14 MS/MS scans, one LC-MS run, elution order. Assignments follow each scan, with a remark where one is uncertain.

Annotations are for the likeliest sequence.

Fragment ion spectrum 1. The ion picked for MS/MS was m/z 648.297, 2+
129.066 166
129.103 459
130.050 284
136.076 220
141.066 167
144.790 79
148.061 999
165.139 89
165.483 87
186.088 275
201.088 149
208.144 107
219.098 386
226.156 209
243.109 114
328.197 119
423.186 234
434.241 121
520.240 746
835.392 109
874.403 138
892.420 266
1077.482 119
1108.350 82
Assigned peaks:
129.066	internal-GA
130.050	y1-H2O+
136.076	Y immonium
148.061	y1+
186.088	internal-GAG
201.088	y2-H2O+
219.098	y2+
243.109	internal-GAGG
434.241	b4+
835.392	b9+
874.403	b10-H2O+
892.420	b10+
1077.482	b13+
ID: KAAYTGDGAGAGGAE
Confidence: probable, 90%
Could also be: none in contention
Theoretical neutral mass: 1294.5790 Da; Explained intensity: 58%; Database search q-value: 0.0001; Termini: one end was not made by the enzyme

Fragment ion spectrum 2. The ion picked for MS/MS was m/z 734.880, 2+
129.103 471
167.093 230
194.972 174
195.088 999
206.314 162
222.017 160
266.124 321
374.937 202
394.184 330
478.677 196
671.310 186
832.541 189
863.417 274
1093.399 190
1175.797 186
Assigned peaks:
129.103	y1-H2O+
167.093	a2+
195.088	b2+
266.124	b3+
394.184	b5+
863.417	y10+
ID: GHAGAIVSGGKGGADSK
Confidence: probable, 90%
Could also be: none in contention
Theoretical neutral mass: 1467.7430 Da; Explained intensity: 62%; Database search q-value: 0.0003; Termini: one end was not made by the enzyme

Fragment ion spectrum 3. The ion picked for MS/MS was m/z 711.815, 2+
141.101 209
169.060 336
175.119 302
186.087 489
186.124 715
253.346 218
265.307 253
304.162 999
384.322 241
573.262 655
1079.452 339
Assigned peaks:
169.060	b2-NH3+
175.119	y1+
186.087	b2+
304.162	y2+
573.262	y5+
ID: GQASSGSFQPGDER
Confidence: probable, 90%
Could also be: none in contention
Theoretical neutral mass: 1421.6171 Da; Explained intensity: 58%; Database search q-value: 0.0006; Termini: one end was not made by the enzyme

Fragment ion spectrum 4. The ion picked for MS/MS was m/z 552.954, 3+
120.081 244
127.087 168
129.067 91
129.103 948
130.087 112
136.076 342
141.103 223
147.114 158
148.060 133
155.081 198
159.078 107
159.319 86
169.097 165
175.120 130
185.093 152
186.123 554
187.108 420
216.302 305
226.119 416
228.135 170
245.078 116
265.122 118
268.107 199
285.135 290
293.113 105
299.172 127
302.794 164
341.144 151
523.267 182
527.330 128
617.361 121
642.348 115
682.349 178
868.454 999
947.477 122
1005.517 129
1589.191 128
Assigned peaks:
129.067	b2+
169.097	y2-H2O+
187.108	y2+
226.119	b3+
228.135	internal-GAV
299.172	internal-VAQ
527.330	y5+
682.349	internal-PEDRIA
868.454	y8+
1005.517	y9+
ID: GAPGAVAQHPEDRIAPA
Confidence: probable, 90%
Could also be: none in contention
Theoretical neutral mass: 1655.8380 Da; Explained intensity: 33%; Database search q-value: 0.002; Termini: one end was not made by the enzyme

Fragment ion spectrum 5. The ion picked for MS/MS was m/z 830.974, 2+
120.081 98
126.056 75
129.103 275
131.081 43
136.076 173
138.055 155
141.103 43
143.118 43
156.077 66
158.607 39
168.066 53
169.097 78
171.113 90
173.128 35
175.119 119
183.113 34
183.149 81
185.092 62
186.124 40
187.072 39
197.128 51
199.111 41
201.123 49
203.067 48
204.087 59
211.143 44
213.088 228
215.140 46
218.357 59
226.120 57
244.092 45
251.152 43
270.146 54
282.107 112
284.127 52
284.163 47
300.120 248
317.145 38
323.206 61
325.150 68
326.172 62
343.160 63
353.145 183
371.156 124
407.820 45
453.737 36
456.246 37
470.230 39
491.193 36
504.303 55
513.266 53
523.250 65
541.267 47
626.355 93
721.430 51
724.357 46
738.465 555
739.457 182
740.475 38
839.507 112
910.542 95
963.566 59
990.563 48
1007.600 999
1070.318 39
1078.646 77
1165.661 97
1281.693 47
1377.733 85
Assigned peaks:
143.118	a2+
171.113	b2+
175.119	y1+
270.146	internal-PAT
282.107	internal-PDS-H2O
300.120	internal-PDS
323.206	internal-PPK
326.172	internal-LPD
371.156	internal-PDSA
504.303	y9++
721.430	y6-NH3+
738.465	y6+
839.507	y7+
910.542	y8+
990.563	y9-NH3+
1007.600	y9+
1078.646	y10+
1165.661	y11+
1377.733	y13+
ID: LGLPDSAPATPPKQLR
Confidence: uncertain, 50%
Could also be: IGLPDSAPATPPKQLR (uncertain, 50%)

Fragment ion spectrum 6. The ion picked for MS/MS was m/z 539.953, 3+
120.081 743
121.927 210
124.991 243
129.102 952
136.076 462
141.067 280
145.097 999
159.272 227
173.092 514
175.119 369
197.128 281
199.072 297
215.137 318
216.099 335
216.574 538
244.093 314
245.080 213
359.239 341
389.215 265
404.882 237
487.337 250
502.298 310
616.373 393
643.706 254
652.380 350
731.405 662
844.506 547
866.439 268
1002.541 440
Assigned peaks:
145.097	a2+
173.092	b2+
175.119	y1+
359.239	y3+
487.337	y4+
616.373	y5+
731.405	y6+
1002.541	y9+
ID: TANELSSALDEKIAR
Confidence: secure, 99%
Could also be: none in contention
Theoretical neutral mass: 1616.8370 Da; Explained intensity: 34%; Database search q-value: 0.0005; Termini: one end was not made by the enzyme

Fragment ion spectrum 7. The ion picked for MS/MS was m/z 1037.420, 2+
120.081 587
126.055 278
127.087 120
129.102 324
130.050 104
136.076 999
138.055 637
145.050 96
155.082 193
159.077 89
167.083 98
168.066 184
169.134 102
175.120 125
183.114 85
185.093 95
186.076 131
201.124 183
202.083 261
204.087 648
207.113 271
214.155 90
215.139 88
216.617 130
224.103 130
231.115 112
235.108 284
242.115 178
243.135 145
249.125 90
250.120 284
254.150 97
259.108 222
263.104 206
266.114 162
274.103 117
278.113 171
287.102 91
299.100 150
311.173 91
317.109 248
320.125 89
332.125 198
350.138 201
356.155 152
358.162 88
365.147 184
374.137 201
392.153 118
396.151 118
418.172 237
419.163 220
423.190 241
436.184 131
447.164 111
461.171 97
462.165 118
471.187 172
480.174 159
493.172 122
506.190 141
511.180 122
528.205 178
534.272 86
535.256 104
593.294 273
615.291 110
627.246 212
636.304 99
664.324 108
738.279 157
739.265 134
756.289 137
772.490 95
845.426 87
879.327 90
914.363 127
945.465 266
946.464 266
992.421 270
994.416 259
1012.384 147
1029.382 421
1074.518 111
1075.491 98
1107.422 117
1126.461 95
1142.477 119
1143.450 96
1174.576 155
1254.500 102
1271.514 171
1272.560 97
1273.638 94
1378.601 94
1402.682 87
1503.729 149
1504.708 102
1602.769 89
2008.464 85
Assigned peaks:
120.081	F immonium
127.087	a2+
136.076	Y immonium
155.082	b2+
159.077	y2-H2O+
224.103	b3-H2O+
242.115	b3+
274.103	internal-SAD
299.100	internal-DSN-H2O
317.109	internal-DSN
332.125	internal-FDS-H2O
350.138	internal-FDS
356.155	internal-PSGN
358.162	internal-DIE
365.147	internal-SNY
396.151	b5-NH3+
436.184	y4-H2O+
471.187	internal-PSGND
480.174	internal-DSNY
511.180	b6-NH3+
528.205	b6+
738.279	b9-H2O+
739.265	b9-NH3+
756.289	b9+
914.363	b11+
1029.382	b12+
1142.477	b13+
1143.450	y10-NH3+
1254.500	b14-NH3+
1271.514	b14+
ID: GPSGNDGGNSADIEFDSNYAS
Confidence: probable, 90%
Could also be: none in contention
Theoretical neutral mass: 2072.8195 Da; Explained intensity: 34%; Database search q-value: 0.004; Termini: one end was not made by the enzyme

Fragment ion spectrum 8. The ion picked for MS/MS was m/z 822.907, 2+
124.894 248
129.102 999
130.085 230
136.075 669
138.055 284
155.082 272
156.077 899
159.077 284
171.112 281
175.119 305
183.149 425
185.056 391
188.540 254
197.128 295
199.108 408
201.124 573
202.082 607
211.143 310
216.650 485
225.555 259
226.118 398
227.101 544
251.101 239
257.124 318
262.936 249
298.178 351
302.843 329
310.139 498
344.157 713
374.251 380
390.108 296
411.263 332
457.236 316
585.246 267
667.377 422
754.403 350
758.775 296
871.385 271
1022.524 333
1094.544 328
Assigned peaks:
156.077	y1+
185.056	b2-NH3+
202.082	b2+
257.124	y2+
298.178	internal-ISP
344.157	y3+
411.263	internal-ISPI
457.236	y4+
667.377	y6+
754.403	y7+
ID: SNSDSTSVISPIISTH
Confidence: probable, 90%
Could also be: none in contention
Theoretical neutral mass: 1643.8002 Da; Explained intensity: 30%; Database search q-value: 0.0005; Termini: one end was not made by the enzyme

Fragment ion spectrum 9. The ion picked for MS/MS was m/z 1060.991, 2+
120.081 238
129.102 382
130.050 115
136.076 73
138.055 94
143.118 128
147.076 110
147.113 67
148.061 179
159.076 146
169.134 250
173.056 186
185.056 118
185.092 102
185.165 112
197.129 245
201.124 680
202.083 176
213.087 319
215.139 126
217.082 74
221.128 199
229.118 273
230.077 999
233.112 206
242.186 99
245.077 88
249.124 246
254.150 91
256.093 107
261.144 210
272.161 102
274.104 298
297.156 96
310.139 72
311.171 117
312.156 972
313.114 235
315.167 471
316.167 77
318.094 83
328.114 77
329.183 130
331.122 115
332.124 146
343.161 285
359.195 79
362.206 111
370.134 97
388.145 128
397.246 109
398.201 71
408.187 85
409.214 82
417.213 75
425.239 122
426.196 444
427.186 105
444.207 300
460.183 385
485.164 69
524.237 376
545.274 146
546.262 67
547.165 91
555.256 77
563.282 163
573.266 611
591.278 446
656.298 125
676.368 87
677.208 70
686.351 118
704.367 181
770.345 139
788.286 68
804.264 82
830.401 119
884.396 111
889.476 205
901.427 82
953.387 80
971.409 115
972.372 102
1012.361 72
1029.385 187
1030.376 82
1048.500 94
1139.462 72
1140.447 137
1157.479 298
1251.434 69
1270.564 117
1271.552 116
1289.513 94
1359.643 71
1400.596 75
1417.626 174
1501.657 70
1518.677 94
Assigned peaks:
120.081	F immonium
130.050	y1-H2O+
148.061	y1+
173.056	b2+
202.083	a3+
230.077	b3+
254.150	internal-GIT-H2O
256.093	internal-SAD-H2O
261.144	y2+
272.161	internal-GIT
274.104	internal-SAD
315.167	a4+
329.183	internal-GGIT
343.161	b4+
362.206	internal-ITF
388.145	internal-NSAD
426.196	b5-H2O+
444.207	b5+
563.282	a6+
573.266	b6-H2O+
591.278	b6+
676.368	a7+
686.351	b7-H2O+
704.367	b7+
889.476	b9+
1289.513	y14+
1359.643	b14+
1400.596	y15-NH3+
1417.626	y15+
ID: DGGITFIKGPSGNDGGNSADIE
Confidence: secure, 99%
Could also be: none in contention
Theoretical neutral mass: 2119.9658 Da; Explained intensity: 39%; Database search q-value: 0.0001; Termini: one end was not made by the enzyme

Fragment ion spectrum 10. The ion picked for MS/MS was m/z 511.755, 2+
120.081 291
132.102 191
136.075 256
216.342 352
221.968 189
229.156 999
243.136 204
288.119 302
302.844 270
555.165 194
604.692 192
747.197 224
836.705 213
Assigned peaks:
132.102	y1+
136.075	Y immonium
229.156	y2+
243.136	internal-EI
288.119	b3+
ID: TGEIETYPL
Confidence: favoured, 70%
Could also be: something unlisted (outside chance, 30%)

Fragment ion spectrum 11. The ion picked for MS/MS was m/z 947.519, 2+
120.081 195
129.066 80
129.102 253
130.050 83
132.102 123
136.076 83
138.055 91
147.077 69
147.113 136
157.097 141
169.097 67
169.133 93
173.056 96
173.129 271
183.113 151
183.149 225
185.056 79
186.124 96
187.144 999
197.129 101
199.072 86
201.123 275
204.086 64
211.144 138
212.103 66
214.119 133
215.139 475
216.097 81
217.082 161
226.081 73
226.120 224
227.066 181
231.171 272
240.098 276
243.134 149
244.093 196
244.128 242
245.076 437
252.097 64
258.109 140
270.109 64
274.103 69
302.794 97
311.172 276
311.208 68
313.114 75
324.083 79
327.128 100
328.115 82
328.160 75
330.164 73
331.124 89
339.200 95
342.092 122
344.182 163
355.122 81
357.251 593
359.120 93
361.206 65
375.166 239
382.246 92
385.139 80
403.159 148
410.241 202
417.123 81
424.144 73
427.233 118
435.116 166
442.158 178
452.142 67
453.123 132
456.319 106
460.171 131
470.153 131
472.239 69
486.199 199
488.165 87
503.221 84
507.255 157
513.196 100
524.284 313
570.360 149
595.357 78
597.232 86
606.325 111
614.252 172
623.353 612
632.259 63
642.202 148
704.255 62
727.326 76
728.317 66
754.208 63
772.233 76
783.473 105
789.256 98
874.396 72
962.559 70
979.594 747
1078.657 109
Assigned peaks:
129.102	a2+
147.113	y1+
157.097	b2+
226.120	b3-H2O+
244.128	b3+
339.200	b4-H2O+
357.251	y3+
456.319	y4+
570.360	y5+
783.473	y7+
962.559	y9-NH3+
979.594	y9+
1078.657	y10+
ID: GVSLEDTNVPVNVNVPIK
Confidence: secure, 99%
Could also be: none in contention
Theoretical neutral mass: 1893.0207 Da; Explained intensity: 19%; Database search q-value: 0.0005; Protein match: Uncharacterized protein (CNMCM8927_000187, A0AAN5YJS6); Termini: one end was not made by the enzyme

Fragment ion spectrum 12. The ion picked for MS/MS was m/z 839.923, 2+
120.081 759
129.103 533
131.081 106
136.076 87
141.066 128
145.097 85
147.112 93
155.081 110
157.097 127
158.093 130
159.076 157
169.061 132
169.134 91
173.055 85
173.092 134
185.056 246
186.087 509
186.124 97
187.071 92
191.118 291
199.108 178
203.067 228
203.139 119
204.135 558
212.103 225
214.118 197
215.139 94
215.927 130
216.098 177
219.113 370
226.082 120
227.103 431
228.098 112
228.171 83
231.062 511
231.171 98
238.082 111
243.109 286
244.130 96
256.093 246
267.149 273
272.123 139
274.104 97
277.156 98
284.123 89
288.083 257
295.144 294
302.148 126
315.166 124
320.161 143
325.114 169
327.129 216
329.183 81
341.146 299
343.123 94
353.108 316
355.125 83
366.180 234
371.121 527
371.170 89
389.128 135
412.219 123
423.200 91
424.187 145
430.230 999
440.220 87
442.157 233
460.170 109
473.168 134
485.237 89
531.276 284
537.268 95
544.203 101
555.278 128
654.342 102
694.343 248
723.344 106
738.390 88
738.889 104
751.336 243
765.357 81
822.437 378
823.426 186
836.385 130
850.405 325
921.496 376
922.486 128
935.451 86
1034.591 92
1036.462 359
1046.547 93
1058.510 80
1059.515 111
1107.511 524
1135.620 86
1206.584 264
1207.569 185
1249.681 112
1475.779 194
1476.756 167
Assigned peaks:
173.055	b2+
231.171	y2+
244.130	a3+
272.123	b3+
485.237	b5+
723.344	a7+
751.336	b7+
765.357	b16-H2O++
850.405	b8+
1036.462	b10+
1107.511	b11+
1206.584	b12+
ID: DGVNVEHVADAVNAGVL
Confidence: probable, 85%
Could also be: something unlisted (outside chance, 15%)
Theoretical neutral mass: 1677.8322 Da; Explained intensity: 12%; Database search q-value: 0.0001; Termini: one end was not made by the enzyme

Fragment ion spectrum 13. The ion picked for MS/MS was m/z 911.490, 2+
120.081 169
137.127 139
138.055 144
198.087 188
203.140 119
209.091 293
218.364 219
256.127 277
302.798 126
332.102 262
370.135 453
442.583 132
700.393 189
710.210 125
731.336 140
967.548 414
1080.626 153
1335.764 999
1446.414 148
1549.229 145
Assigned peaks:
256.127	internal-PSA
370.135	b4-H2O+
700.393	y6+
967.548	y9+
1080.626	y10+
1335.764	y13+
ID: GDQSVPSALGPLPSVIER
Confidence: uncertain, 60%
Could also be: something unlisted (uncertain, 40%)

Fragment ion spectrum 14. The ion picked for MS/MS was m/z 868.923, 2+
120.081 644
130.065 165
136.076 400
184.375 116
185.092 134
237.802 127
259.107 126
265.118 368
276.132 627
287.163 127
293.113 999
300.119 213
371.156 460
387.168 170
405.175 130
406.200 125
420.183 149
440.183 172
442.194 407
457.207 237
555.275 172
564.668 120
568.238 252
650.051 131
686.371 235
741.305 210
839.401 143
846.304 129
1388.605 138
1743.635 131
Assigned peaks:
120.081	F immonium
136.076	Y immonium
185.092	internal-PS
265.118	a2+
276.132	internal-FQ
293.113	b2+
300.119	internal-PSD
371.156	internal-PSDA
387.168	internal-EFQ-H2O
405.175	internal-EFQ
440.183	b3+
442.194	internal-PSGEA
555.275	internal-PSGEAL
568.238	b4+
686.371	y7+
ID: YEFQIPSDAPSGEALL
Confidence: favoured, 70%
Could also be: something unlisted (outside chance, 30%)

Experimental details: Trypsin shaving of the conidial surface of four Aspergillus species (A. fumigatus, A. fischeri, A. oerlinghausenensis, A. lentulus) in resting and swollen (4 h germinated) conidia. The aim is to find surface proteins unique to A. fumigatus. Three biological replicates per species. Conditions of this sample: material: conidial surface peptides (trypsin shaving); medium: potato dextrose agar. The enzyme used for digestion was trypsin. Tandem mass spectra were obtained on Q Exactive HF.